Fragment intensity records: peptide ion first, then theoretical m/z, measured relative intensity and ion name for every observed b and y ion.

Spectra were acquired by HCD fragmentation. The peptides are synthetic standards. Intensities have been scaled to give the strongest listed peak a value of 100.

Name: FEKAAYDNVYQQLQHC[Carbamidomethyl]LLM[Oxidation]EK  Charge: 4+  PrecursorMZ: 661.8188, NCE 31
147.113  11 <y1>
276.155  7 <y2>
277.118  9 <b2>
405.213  3 <b3>
413.193  9 <b7(2+)>
423.191  12 <y3>
470.214  14 <b8(2+)>
473.728  6 <y7(2+)>
476.250  5 <b4>
519.748  3 <b9(2+)>
536.262  14 <y12(3+)>
536.275  14 <y4>
547.287  12 <b5>
594.299  8 <y9(2+)>
658.328  17 <y10(2+)>
710.351  9 <b6>
722.358  29 <y11(2+)>
803.889  100 <y12(2+)>
809.390  13 <y6>
825.378  15 <b7>
853.424  12 <y13(2+)>
939.421  39 <b8>
946.448  12 <y7>
1038.489  8 <b9>
1074.507  7 <y8>
1184.575  4 <y19(2+)>
1187.591  7 <y9>

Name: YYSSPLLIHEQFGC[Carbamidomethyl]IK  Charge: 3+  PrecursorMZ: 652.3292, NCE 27
147.113  2 <y1>
260.197  1 <y2>
327.134  13 <b2>
414.166  2 <b3>
420.228  1 <y3>
477.249  2 <y4>
509.742  3 <y8(2+)>
566.284  2 <y9(2+)>
622.826  4 <y10(2+)>
624.317  2 <y5>
679.368  2 <y11(2+)>
727.895  45 <y12(2+)>
752.376  3 <y6>
771.411  18 <y13(2+)>
814.927  100 <y14(2+)>
881.419  6 <y7>
896.459  18 <y15(2+)>
1018.477  17 <y8>
1131.562  9 <y9>
1244.646  3 <y10>
1357.730  1 <y11>
1454.782  1 <y12>

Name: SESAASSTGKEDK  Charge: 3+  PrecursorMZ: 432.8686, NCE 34
147.113  100 <y1>
217.082  62 <b2>
262.140  18 <y2>
304.114  3 <b3>
382.693  13 <y7(2+)>
391.182  6 <y3>
426.209  30 <y8(2+)>
461.727  28 <y9(2+)>
519.277  15 <y4>
540.762  5 <y11(2+)>
576.299  35 <y5>
677.346  38 <y6>
764.378  50 <y7>
851.411  51 <y8>
922.448  42 <y9>

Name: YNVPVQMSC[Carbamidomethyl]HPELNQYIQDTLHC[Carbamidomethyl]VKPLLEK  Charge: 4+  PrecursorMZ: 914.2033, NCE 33
147.113  6 <y1>
276.155  4 <y2>
278.114  100 <b2>
377.182  11 <b3>
389.239  5 <y3>
502.324  1 <y4>
562.318  4 <y9(2+)>
599.376  15 <y5>
618.860  1 <y10(2+)>
669.384  4 <y11(2+)>
726.898  3 <y12(2+)>
727.471  3 <y6>
790.927  2 <y13(2+)>
813.430  5 <y20(3+)>
826.540  2 <y7>
847.469  2 <y14(2+)>
912.460  2 <y22(3+)>
929.001  3 <y15(2+)>
941.470  2 <y23(3+)>
985.150  3 <y24(3+)>
986.570  7 <y8>
1027.837  4 <y25(3+)>
1050.051  2 <y17(2+)>
1060.859  3 <y26(3+)>
1093.210  27 <y27(3+)>
1106.593  3 <y18(2+)>
1123.629  8 <y9>
1219.641  11 <y20(2+)>
1337.761  2 <y11>
1452.788  3 <y12>
1477.222  2 <y24(2+)>
1580.846  2 <y13>

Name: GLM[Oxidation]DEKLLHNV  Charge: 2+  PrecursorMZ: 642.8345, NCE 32
118.086  5 <y1>
171.113  60 <b2>
232.129  56 <y2>
318.148  33 <b3>
369.188  100 <y3>
426.751  4 <y7(2+)>
433.175  16 <b4>
482.272  31 <y4>
484.264  3 <y8(2+)>
527.273  51 <b9(2+)>
557.782  66 <y9(2+)>
562.218  16 <b5>
584.295  49 <b10(2+)>
595.356  26 <y5>
614.324  11 <y10(2+)>
690.313  7 <b6>
723.451  36 <y6>
803.397  35 <b7>
852.494  52 <y7>
916.481  60 <b8>
967.521  61 <y8>
1053.540  21 <b9>
1114.556  22 <y9>

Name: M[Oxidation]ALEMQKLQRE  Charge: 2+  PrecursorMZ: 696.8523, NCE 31
148.060  7 <y1>
219.080  80 <b2>
304.162  39 <y2>
332.164  85 <b3>
432.220  50 <y3>
461.206  39 <b4>
466.753  14 <y7(2+)>
531.274  24 <y8(2+)>
545.304  65 <y4>
587.816  61 <y9(2+)>
592.247  8 <b5>
623.326  50 <b10(2+)>
623.335  50 <y10(2+)>
673.399  59 <y5>
720.305  6 <b6>
801.458  60 <y6>
848.400  4 <b7>
932.498  100 <y7>
961.485  9 <b8>
1061.541  99 <y8>
1089.543  6 <b9>
1174.625  51 <y9>
1245.662  14 <y10>

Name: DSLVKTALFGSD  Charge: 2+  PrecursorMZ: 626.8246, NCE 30
134.045  44 <y1>
203.066  42 <b2>
221.077  100 <y2>
278.098  46 <y3>
316.150  50 <b3>
415.219  35 <b4>
425.167  28 <y4>
538.251  7 <y5>
543.314  8 <b5>
644.361  5 <b6>
715.398  25 <b7>
828.483  55 <b8>
838.430  56 <y8>
937.499  33 <y9>
975.551  21 <b9>
1032.572  18 <b10>
1050.583  7 <y10>

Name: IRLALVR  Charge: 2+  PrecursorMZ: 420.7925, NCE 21
175.119  100 <y1>
270.192  20 <b2>
274.187  3 <y2>
333.737  2 <b6(2+)>
364.250  10 <y6(2+)>
383.277  3 <b3>
387.271  4 <y3>
454.314  5 <b4>
458.309  10 <y4>
567.398  25 <b5>
571.393  53 <y5>
666.466  67 <b6>

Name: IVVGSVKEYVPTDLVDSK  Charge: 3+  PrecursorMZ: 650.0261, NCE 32
147.113  7 <y1>
213.160  83 <b2>
234.145  49 <y2>
312.228  6 <b3>
349.172  26 <y3>
369.250  2 <b4>
406.747  1 <b8(2+)>
437.729  61 <y8(2+)>
448.240  15 <y4>
456.282  4 <b5>
487.264  1 <y9(2+)>
488.279  2 <b9(2+)>
555.350  4 <b6>
561.324  16 <y5>
676.351  16 <y6>
683.445  2 <b7>
697.364  7 <y12(2+)>
746.898  1 <y13(2+)>
777.399  20 <y7>
790.414  1 <y14(2+)>
812.488  18 <b8>
818.925  8 <y15(2+)>
868.459  35 <y16(2+)>
874.452  100 <y8>
917.993  5 <y17(2+)>
973.520  8 <y9>
975.551  25 <b9>
1074.619  8 <b10>
1136.583  8 <y10>
1265.626  9 <y11>
1387.747  1 <b13>
1393.721  3 <y12>

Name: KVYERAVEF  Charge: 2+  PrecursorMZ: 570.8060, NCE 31
166.086  9 <y1>
228.171  5 <b2>
295.129  1 <y2>
423.745  4 <b7(2+)>
488.267  11 <b8(2+)>
621.336  4 <y5>
750.378  9 <y6>
846.483  8 <b7>
913.441  100 <y7>
975.526  5 <b8>
1012.510  56 <y8>

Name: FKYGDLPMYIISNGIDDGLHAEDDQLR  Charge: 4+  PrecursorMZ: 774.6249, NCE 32
175.119  29 <y1>
276.171  13 <b2>
288.203  3 <y2>
411.213  14 <b7(2+)>
416.262  26 <y3>
439.234  5 <b3>
476.733  4 <b8(2+)>
492.231  23 <y8(2+)>
531.289  18 <y4>
558.265  17 <b9(2+)>
577.283  26 <y10(2+)>
611.282  8 <b5>
614.807  8 <b10(2+)>
634.797  20 <y11(2+)>
646.315  13 <y5>
692.310  41 <y12(2+)>
724.366  24 <b6>
748.852  15 <y13(2+)>
777.363  62 <y14(2+)>
821.419  5 <b7>
834.385  34 <y15(2+)>
846.395  38 <y7>
877.901  100 <y16(2+)>
886.422  5 <y24(3+)>
934.443  49 <y17(2+)>
952.460  34 <b8>
983.454  42 <y8>
990.985  9 <y18(2+)>
1072.516  6 <y19(2+)>
1115.523  44 <b9>
1153.560  16 <y10>
1228.607  33 <b10>
1268.587  8 <y11>
1383.614  15 <y12>

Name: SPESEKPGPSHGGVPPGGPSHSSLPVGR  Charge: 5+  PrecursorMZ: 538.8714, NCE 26
175.119  1 <y1>
185.092  5 <b2>
214.634  5 <y4(2+)>
232.140  1 <y2>
314.135  3 <b3>
331.209  1 <y3>
397.519  1 <b12(3+)>
401.167  1 <b4>
416.527  6 <b13(3+)>
426.738  2 <y8(2+)>
428.262  15 <y4>
448.905  100 <y14(3+)>
470.254  1 <y9(2+)>
481.900  2 <b15(3+)>
518.780  4 <y10(2+)>
530.209  2 <b5>
541.346  2 <y5>
547.291  5 <y11(2+)>
552.266  1 <b18(3+)>
565.629  1 <y18(3+)>
567.265  3 <b11(2+)>
575.802  21 <y12(2+)>
595.775  2 <b12(2+)>
624.328  83 <y13(2+)>
628.378  4 <y6>
645.998  1 <y21(3+)>
658.304  2 <b6>
659.313  1 <b21(3+)>
672.855  36 <y14(2+)>
673.820  95 <b14(2+)>
678.349  4 <y22(3+)>
715.410  6 <y7>
717.335  1 <b23(3+)>
722.347  1 <b15(2+)>
755.357  1 <b7>
779.410  1 <y17(2+)>
799.384  1 <b17(2+)>
820.403  1 <b26(3+)>
852.469  1 <y8>
939.501  1 <y9>

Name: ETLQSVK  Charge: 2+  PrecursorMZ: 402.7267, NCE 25
147.113  48 <y1>
231.098  6 <b2>
231.140  1 <y4(2+)>
246.181  13 <y2>
287.682  21 <y5(2+)>
333.213  100 <y3>
338.205  5 <y6(2+)>
461.272  72 <y4>
574.356  59 <y5>
675.404  9 <y6>

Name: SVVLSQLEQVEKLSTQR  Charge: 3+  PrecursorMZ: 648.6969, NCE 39
175.119  19 <y1>
187.108  100 <b2>
286.176  36 <b3>
303.178  5 <y2>
366.722  2 <y6(2+)>
399.260  2 <b4>
404.225  8 <y3>
480.777  2 <y8(2+)>
491.257  43 <y4>
544.807  5 <y9(2+)>
604.341  34 <y5>
609.328  9 <y10(2+)>
665.870  15 <y11(2+)>
729.899  4 <y12(2+)>
732.436  37 <y6>
773.415  27 <y13(2+)>
821.457  3 <b15(2+)>
829.957  11 <y14(2+)>
861.479  57 <y7>
879.491  4 <y15(2+)>
960.547  39 <y8>
1088.606  34 <y9>
1217.648  45 <y10>
1330.733  25 <y11>
1458.791  1 <y12>
1545.823  4 <y13>